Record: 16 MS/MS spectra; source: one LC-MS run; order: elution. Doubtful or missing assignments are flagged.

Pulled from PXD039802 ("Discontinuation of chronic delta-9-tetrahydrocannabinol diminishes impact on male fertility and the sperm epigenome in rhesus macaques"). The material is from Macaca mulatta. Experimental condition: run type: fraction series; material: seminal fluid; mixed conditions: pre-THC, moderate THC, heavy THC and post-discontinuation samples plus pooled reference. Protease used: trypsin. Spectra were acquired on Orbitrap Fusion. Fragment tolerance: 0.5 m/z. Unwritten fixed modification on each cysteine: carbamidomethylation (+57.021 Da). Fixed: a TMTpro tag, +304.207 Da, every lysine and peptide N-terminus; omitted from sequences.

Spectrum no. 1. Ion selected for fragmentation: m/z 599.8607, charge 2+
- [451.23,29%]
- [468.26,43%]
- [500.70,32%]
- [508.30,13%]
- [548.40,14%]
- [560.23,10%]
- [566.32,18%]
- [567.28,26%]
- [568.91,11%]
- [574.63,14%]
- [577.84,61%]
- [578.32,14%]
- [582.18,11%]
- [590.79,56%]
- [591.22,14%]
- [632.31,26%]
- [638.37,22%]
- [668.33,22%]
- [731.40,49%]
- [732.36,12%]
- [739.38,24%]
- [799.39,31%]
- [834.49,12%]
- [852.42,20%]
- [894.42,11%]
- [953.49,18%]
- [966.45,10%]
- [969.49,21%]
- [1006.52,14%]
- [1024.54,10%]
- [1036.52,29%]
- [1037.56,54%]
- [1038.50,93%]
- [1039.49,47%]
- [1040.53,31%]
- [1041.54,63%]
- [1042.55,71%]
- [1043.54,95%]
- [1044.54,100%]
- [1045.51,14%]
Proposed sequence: YVATLTAR (confidence 99%)
Calculated monoisotopic mass: 1197.7042 Da
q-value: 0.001
Neutral mass: 1197.707 Da
Ions assigned: 632.31 = y6+; 731.40 = y7+ +V; 468.26 = b1+ +Y; 567.28 = b2+ +V; 638.37 = b3+ +A; 739.38 = b4+ +T; 852.42 = b5+ +L; 953.49 = b6+ +T; 1024.54 = b7+ +A; 834.49 = b5-H2O+; 1006.52 = b7-H2O+; 590.79 = precursor-H2O++; 732.36 = y7+ iso1

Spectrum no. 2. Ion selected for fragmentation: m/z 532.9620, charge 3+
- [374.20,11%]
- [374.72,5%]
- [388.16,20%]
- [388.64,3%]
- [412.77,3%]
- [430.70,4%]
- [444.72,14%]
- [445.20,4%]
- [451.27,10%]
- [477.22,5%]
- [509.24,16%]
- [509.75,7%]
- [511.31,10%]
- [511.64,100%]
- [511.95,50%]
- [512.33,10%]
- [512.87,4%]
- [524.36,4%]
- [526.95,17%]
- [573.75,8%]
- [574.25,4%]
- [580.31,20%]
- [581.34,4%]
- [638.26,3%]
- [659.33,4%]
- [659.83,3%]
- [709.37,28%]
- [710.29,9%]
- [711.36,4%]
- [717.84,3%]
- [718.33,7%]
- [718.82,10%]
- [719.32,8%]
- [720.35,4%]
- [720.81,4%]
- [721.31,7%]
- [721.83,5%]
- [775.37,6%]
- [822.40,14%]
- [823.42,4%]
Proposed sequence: M(ox)WHLEEK (confidence 95%)
Calculated monoisotopic mass: 1595.8627 Da
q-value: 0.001
Protein match: Alpha-1-antitrypsin (LOC701220, A0A5F8ANV5)
Species: Macaca mulatta
Neutral mass: 1595.864 Da
Ions assigned: 451.27 = y1+ +K; 580.31 = y2+ +E; 709.37 = y3+ +E; 822.40 = y4+ +L; 638.26 = b2+ +M(ox)W; 775.37 = b3+ +H; 388.16 = b3++; 444.72 = b4++ +L; 509.24 = b5++ +E; 526.95 = precursor-H2O+++; 581.34 = y2+ iso1; 710.29 = y3+ iso1; 823.42 = y4+ iso1

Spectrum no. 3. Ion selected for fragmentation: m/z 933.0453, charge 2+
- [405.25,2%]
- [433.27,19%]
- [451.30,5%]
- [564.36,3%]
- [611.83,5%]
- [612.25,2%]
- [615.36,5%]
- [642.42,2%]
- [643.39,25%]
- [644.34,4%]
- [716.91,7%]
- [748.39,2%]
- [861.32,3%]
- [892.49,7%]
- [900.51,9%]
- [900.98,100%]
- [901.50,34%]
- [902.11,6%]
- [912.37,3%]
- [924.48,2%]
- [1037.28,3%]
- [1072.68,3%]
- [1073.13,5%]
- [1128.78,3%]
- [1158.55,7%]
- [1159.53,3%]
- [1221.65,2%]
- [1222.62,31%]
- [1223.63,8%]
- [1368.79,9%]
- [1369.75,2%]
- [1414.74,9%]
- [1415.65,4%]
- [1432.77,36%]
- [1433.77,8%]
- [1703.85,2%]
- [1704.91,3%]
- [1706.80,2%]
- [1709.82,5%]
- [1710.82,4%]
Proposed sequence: QPLPGQQM(ox)TLK (confidence 85%); else other (confidence 15%)
Calculated monoisotopic mass: 1864.0737 Da
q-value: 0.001
Neutral mass: 1864.076 Da
Ions assigned: 451.30 = y1+ +K; 564.36 = y2+ +L; 1222.62 = y8+; 611.83 = y8++; 1432.77 = y10+ +PL; 716.91 = y10++; 433.27 = b1+ +Q; 643.39 = b3+ +PL; 1414.74 = b10+; 405.25 = a1+; 615.36 = a3+; 644.34 = b3+ iso1; 1223.63 = y8+ iso1; 1415.65 = b10+ iso1; 1433.77 = y10+ iso1

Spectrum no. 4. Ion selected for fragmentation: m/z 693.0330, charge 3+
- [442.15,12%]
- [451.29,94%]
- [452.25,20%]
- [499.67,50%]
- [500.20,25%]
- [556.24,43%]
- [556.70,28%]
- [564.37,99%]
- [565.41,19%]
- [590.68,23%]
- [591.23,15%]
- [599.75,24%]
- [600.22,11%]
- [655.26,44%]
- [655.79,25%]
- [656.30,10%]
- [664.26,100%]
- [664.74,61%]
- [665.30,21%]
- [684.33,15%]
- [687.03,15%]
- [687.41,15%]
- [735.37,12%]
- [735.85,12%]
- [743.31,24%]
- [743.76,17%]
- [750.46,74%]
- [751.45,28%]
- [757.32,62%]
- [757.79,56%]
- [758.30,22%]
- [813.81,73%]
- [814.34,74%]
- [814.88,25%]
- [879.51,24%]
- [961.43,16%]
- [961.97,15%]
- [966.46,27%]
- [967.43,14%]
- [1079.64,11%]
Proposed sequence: HCSGHDLSEWLK (confidence 99%)
Calculated monoisotopic mass: 2076.0708 Da
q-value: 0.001
Protein match: Lysozyme E (SPACA5, F7FWH5)
Species: Macaca mulatta
Neutral mass: 2076.077 Da
Ions assigned: 451.29 = y1+ +K; 564.37 = y2+ +L; 750.46 = y3+ +W; 879.51 = y4+ +E; 966.46 = y5+ +S; 1079.64 = y6+ +L; 499.67 = b6++; 556.24 = b7++ +L; 599.75 = b8++ +S; 664.26 = b9++ +E; 757.32 = b10++ +W; 814.34 = b11++ +L; 655.26 = b9-H2O++; 442.15 = b1+ or b5++; 687.03 = precursor-H2O+++; 452.25 = y1+ iso1; 565.41 = y2+ iso1; 751.45 = y3+ iso1; 967.43 = y5+ iso1

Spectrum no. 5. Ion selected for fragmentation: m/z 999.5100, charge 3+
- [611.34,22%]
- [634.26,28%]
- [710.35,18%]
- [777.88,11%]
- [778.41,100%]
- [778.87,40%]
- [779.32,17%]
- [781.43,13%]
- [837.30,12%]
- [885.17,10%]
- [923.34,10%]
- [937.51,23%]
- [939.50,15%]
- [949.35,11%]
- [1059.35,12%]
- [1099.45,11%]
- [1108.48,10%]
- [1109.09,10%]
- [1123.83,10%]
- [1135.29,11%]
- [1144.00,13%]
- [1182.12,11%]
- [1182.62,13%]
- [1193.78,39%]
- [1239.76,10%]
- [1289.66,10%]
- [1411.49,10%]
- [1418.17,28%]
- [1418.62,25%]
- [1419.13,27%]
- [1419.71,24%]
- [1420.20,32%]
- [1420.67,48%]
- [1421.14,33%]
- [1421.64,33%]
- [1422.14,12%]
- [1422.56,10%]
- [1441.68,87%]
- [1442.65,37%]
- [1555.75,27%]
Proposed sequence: DVDECSLKPNMCGTAVCK (confidence 99%)
Calculated monoisotopic mass: 2995.5057 Da
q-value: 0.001
Neutral mass: 2995.508 Da
Ions assigned: 611.34 = y2+ +CK; 710.35 = y3+ +V; 781.43 = y4+ +A; 939.50 = y6+ +GT; 1099.45 = y7+ +C; 1441.68 = y10+ +PNM; 937.51 = y11++ +K; 1182.12 = y15++; 1239.76 = y16++ +D; 634.26 = b3+ +DVD; 923.34 = b5+ +EC; 1555.75 = b8+ +SLK; 778.41 = b8++; 949.35 = b11++ +PNM; 1108.48 = b14++ +CGT; 1144.00 = b15++ +A; 1193.78 = b16++ +V; 1442.65 = y10+ iso1

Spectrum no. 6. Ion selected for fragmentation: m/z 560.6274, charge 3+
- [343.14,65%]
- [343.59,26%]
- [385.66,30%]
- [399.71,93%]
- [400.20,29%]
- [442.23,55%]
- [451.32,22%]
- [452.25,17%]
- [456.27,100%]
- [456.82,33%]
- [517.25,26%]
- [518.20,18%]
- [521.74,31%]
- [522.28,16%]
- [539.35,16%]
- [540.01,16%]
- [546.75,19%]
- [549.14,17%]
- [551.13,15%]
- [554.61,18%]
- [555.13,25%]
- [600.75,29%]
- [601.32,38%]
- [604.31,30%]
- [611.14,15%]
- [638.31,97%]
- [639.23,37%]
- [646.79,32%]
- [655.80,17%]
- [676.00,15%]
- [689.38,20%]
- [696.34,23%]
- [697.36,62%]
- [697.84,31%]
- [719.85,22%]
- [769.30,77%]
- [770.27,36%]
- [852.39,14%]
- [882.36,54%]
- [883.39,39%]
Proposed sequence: HQDILMWNYR (confidence 99%)
Calculated monoisotopic mass: 1678.8574 Da
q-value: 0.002
Protein match: Hexosyltransferase (B3GNT2, F7AT08)
Species: Macaca mulatta
Neutral mass: 1678.860 Da
Ions assigned: 638.31 = y4+; 769.30 = y5+ +M; 385.66 = y5++; 882.36 = y6+ +L; 343.14 = b3++ +HQD; 399.71 = b4++ +I; 456.27 = b5++ +L; 521.74 = b6++ +M; 554.61 = precursor-H2O+++; 639.23 = y4+ iso1; 770.27 = y5+ iso1; 883.39 = y6+ iso1

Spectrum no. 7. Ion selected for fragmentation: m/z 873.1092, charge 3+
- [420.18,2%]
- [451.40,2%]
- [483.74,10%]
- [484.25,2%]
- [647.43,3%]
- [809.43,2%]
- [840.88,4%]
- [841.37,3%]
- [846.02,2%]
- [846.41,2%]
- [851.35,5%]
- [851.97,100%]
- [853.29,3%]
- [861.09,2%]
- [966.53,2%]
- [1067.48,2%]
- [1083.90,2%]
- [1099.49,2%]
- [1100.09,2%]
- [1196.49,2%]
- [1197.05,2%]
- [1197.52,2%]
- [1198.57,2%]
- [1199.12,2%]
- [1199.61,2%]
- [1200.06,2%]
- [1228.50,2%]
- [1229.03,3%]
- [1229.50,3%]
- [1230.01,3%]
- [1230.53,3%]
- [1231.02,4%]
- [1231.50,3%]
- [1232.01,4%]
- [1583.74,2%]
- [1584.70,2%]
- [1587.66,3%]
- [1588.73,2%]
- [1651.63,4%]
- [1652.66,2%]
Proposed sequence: DM(ox)GFQYSCINDYRPVK (confidence 90%)
Calculated monoisotopic mass: 2616.2962 Da
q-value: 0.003
Protein match: ADP-ribosyl cyclase/cyclic ADP-ribose hydrolase (BST1, F6QEZ3)
Species: Macaca mulatta
Neutral mass: 2616.306 Da
Ions assigned: 647.43 = y3+ +PVK; 483.74 = y5++ +YR; 1099.49 = y15++; 1651.63 = b11+; 1652.66 = b11+ iso1

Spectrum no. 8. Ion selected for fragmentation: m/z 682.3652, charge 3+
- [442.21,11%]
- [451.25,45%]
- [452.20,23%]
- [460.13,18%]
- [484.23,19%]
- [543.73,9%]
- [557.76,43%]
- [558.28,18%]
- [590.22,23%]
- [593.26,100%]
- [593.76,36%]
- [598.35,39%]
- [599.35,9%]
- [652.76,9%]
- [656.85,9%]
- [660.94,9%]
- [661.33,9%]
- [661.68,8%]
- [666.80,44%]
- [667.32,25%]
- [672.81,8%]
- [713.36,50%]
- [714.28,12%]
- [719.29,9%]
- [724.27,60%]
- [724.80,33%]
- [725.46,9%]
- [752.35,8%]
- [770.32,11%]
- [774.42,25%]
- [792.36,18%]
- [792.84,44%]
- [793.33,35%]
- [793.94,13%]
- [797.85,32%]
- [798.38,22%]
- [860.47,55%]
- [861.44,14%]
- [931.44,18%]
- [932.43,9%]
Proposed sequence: HQNPDAFAFDFK (confidence 99%)
Calculated monoisotopic mass: 2044.0664 Da
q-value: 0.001
Neutral mass: 2044.074 Da
Ions assigned: 451.25 = y1+ +K; 598.35 = y2+ +F; 713.36 = y3+ +D; 860.47 = y4+ +F; 931.44 = y5+ +A; 442.21 = b1+ +H; 484.23 = b6++; 557.76 = b7++ +F; 593.26 = b8++ +A; 666.80 = b9++ +F; 724.27 = b10++ +D; 797.85 = b11++ +F; 599.35 = y2+ iso1; 714.28 = y3+ iso1; 861.44 = y4+ iso1; 932.43 = y5+ iso1

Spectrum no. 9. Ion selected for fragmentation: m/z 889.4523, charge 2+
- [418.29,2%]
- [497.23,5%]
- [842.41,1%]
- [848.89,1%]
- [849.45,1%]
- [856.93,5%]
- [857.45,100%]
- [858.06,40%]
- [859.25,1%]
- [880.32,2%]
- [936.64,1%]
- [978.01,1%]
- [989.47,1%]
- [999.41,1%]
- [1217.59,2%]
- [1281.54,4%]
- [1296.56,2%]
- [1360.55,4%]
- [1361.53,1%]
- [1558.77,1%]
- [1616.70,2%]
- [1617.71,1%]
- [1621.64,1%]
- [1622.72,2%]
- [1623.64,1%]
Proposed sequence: INFYM(ox)YEGPAPR (confidence 90%)
Calculated monoisotopic mass: 1776.8830 Da
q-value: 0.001
Neutral mass: 1776.890 Da
Ions assigned: 497.23 = y5+; 1360.55 = y11+; 418.29 = b1+ +I; 842.41 = b4+ +NFY; 989.47 = b5+ +M(ox); 1281.54 = b7+ +YE; 880.32 = precursor-H2O++; 1361.53 = y11+ iso1

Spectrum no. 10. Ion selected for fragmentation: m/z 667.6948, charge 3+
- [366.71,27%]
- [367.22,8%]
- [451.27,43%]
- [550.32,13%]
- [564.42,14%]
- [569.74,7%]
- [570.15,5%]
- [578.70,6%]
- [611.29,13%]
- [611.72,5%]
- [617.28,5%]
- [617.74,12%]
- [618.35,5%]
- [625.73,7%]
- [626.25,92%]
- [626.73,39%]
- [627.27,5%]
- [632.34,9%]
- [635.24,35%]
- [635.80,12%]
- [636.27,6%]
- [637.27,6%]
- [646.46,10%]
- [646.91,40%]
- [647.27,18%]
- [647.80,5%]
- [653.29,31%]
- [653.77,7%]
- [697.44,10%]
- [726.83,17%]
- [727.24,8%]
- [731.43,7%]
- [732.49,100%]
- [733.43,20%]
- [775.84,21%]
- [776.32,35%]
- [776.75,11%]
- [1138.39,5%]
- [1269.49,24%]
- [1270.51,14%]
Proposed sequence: CVMDSDGSIPALK (confidence 90%)
Calculated monoisotopic mass: 2000.0568 Da
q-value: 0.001
Protein match: ADAM metallopeptidase domain 7 (ADAM7, A0A5K1VF20)
Species: Macaca mulatta
Neutral mass: 2000.063 Da
Ions assigned: 451.27 = y1+ +K; 564.42 = y2+ +L; 732.49 = y4+ +PA; 366.71 = y4++; 653.77 = y10++; 578.70 = b8++; 1269.49 = b9+ +I; 776.32 = b12++ +PAL; 1138.39 = b8-H2O+; 569.74 = b8-H2O++; 626.25 = b9-H2O++; 635.24 = y3+ or b9++; 733.43 = y4+ iso1; 1270.51 = b9+ iso1

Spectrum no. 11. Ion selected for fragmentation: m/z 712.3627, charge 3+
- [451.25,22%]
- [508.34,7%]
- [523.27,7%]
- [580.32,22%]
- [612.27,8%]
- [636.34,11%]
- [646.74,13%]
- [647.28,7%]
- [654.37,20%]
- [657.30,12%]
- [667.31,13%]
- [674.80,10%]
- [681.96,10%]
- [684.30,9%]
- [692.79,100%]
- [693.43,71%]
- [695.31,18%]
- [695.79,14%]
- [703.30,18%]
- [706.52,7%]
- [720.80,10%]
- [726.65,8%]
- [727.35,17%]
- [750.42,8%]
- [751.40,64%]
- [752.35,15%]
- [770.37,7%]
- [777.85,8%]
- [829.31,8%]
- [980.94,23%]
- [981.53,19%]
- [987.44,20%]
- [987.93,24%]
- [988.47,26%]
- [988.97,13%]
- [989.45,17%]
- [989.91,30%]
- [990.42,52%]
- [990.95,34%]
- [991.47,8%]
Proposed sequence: AFLDCCNYITELRR (confidence 90%)
Calculated monoisotopic mass: 2134.0624 Da
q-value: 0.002
Neutral mass: 2134.066 Da
Ions assigned: 692.79 = y10++; 750.42 = y11++ +D; 523.27 = b2+ +AF; 636.34 = b3+ +L; 751.40 = b4+ +D; 674.80 = b8++; 980.94 = b13++; 657.30 = y5-NH3+; 770.37 = y6-NH3+; 706.52 = precursor-H2O+++; 752.35 = b4+ iso1

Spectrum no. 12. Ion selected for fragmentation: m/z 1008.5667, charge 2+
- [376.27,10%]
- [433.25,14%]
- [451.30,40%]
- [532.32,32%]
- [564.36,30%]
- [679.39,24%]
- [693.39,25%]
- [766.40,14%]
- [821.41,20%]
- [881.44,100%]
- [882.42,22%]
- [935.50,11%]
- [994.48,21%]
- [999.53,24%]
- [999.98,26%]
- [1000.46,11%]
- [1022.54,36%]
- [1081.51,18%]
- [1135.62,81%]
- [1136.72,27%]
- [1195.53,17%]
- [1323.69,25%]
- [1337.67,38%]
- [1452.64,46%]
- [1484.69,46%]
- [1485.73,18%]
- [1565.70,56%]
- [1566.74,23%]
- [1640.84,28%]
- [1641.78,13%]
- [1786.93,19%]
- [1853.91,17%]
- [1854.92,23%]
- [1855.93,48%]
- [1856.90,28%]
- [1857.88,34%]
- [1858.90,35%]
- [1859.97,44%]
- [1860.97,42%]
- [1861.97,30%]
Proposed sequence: AGVFSDLSNQELK (confidence 99%)
Calculated monoisotopic mass: 2015.1185 Da
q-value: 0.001
Neutral mass: 2015.119 Da
Ions assigned: 451.30 = y1+ +K; 564.36 = y2+ +L; 693.39 = y3+ +E; 821.41 = y4+ +Q; 935.50 = y5+ +N; 1022.54 = y6+ +S; 1135.62 = y7+ +L; 1337.67 = y9+ +SD; 1484.69 = y10+ +F; 1640.84 = y12+ +GV; 376.27 = b1+ +A; 433.25 = b2+ +G; 532.32 = b3+ +V; 679.39 = b4+ +F; 766.40 = b5+ +S; 881.44 = b6+ +D; 994.48 = b7+ +L; 1081.51 = b8+ +S; 1195.53 = b9+ +N; 1323.69 = b10+ +Q; 1452.64 = b11+ +E; 1565.70 = b12+ +L; 999.53 = precursor-H2O++; 882.42 = b6+ iso1; 1136.72 = y7+ iso1; 1485.73 = y10+ iso1; 1566.74 = b12+ iso1; 1641.78 = y12+ iso1

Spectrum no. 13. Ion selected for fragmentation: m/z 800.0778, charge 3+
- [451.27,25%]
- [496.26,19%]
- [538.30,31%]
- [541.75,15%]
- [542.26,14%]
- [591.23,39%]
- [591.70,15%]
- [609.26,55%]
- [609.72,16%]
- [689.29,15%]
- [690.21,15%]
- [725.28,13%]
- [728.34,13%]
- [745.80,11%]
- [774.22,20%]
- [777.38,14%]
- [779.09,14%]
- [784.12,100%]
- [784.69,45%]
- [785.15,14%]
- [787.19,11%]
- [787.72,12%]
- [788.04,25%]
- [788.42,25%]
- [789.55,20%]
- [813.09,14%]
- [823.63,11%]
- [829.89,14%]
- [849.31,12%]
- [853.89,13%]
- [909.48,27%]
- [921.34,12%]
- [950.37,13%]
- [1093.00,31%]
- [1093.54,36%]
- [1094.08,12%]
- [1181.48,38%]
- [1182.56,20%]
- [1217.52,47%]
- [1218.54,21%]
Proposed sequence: SALSCCVVPGLANVGEYAAR (confidence 60%); else other (confidence 40%)
Neutral mass: 2397.212 Da
Ions assigned: 609.26 = y5+; 950.37 = y9+; 1217.52 = y12+ +PGL; 609.72 = y12++; 788.42 = y15++ +CVV; 1181.48 = b8+; 725.28 = b11++ +PGL; 591.23 = b8++ or y5-H2O+; 1182.56 = b8+ iso1; 1218.54 = y12+ iso1

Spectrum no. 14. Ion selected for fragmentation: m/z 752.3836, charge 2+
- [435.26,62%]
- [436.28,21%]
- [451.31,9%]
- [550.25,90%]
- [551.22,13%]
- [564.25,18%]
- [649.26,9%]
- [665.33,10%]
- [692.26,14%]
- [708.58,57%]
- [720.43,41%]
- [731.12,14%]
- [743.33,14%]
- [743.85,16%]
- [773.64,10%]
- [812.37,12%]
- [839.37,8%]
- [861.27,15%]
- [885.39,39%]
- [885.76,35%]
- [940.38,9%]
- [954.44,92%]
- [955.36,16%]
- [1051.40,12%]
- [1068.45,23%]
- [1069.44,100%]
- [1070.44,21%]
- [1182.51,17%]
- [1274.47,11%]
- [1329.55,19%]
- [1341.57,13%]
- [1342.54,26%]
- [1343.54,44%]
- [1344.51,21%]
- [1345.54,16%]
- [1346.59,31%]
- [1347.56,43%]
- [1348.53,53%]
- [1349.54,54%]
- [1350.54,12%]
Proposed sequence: MQQFDDLFR (confidence 99%)
Calculated monoisotopic mass: 1502.7512 Da
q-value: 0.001
Protein match: Alpha-N-acetylgalactosaminide alpha-2,6-sialyltransferase 6 (ST6GALNAC6, G7NEN1)
Species: Macaca mulatta
Neutral mass: 1502.753 Da
Ions assigned: 435.26 = y3+ +LFR; 550.25 = y4+ +D; 665.33 = y5+ +D; 812.37 = y6+ +F; 940.38 = y7+ +Q; 1068.45 = y8+ +Q; 564.25 = b2+ +MQ; 692.26 = b3+ +Q; 839.37 = b4+ +F; 954.44 = b5+ +D; 1069.44 = b6+ +D; 1182.51 = b7+ +L; 1329.55 = b8+ +F; 1051.40 = b6-H2O+ or y8-NH3+; 743.33 = precursor-H2O++; 551.22 = y4+ iso1; 955.36 = b5+ iso1; 1070.44 = b6+ iso1

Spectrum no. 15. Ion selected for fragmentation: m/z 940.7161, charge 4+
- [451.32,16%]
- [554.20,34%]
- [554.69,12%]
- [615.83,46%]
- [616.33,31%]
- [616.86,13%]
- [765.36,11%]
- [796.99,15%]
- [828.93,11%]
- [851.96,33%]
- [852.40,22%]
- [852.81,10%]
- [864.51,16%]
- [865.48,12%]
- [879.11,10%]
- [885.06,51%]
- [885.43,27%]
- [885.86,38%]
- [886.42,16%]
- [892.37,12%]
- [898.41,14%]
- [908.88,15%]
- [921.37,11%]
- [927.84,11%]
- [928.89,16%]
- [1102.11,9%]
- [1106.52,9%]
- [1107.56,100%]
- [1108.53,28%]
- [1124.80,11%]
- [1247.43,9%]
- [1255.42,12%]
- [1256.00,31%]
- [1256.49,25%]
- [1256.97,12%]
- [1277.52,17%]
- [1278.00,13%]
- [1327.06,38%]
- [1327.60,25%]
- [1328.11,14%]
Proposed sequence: YRGDQDATMSILDISMM(ox)TGFVPDTDDLK (confidence 30%); else YRGDQDATMSILDISM(ox)MTGFVPDTDDLK (confidence 30%); else other (confidence 40%)
Same sequence; the site is what is uncertain.
Neutral mass: 3758.835 Da
Ions assigned for the leading candidate: 451.32 = y1+ +K; 1107.56 = y7+; 554.20 = y7++; 1277.52 = b20++; 1327.06 = b21++ +V; 1108.53 = y7+ iso1

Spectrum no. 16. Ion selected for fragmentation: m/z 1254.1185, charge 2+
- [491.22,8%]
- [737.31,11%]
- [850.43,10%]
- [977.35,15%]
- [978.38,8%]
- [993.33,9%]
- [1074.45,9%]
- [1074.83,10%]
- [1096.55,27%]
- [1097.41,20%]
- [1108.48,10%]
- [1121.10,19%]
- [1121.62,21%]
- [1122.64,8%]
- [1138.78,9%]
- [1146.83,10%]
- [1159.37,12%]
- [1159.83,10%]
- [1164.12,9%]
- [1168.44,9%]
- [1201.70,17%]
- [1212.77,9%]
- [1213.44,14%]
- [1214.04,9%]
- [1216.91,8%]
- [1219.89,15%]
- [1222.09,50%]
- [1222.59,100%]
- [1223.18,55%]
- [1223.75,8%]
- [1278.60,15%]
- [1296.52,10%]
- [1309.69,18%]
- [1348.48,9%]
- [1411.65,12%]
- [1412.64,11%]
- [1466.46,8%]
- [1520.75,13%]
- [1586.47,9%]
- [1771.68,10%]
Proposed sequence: ADFVLMDTVSM(ox)PEFMANLR (confidence 70%); else ADFVLMDTVSMPEFM(ox)ANLR (confidence 15%)
Same sequence; the site is what is uncertain.
Protein match: Unconventional myosin-Id (MYO1D, F7GTU3)
Species: Macaca mulatta
Neutral mass: 2506.222 Da
Ions assigned for the leading candidate: 977.35 = y8+; 1411.65 = y12+; 491.22 = b2+ +AD; 737.31 = b4+ +FV; 850.43 = b5+ +L; 1096.55 = b7+ +MD; 1296.52 = b9+ +TV; 1278.60 = b9-H2O+; 978.38 = y8+ iso1; 1097.41 = b7+ iso1; 1412.64 = y12+ iso1